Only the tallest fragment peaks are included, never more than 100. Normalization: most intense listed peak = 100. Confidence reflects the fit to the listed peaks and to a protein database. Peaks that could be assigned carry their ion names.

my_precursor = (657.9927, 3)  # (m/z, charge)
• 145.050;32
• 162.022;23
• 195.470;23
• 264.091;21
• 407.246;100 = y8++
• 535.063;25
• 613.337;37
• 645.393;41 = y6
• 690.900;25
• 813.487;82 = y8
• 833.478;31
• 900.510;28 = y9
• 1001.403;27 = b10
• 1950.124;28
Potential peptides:
- (pyro)-QSTQGKSDGEASPAATKTPK: 0.60
- something else: 0.40
Observed mass: 1970.956 Da

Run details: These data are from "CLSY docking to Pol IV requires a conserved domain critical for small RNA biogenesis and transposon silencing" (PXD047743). Source species: Arabidopsis thaliana. Immunoprecipitation and mass spectrometry of Pol IV complexes from Arabidopsis flowers. NRPD1-3xFLAG variants (wild type, CYC to AAA, YPMF to AAAA) were expressed in nrpd1-3 mutants to test association with CLSY proteins. Non-transgenic wild type controls were used for CLSY IPs. Experimental condition: material: flowers, immunoprecipitated. The enzyme used for digestion was trypsin. Data acquired on Q Exactive.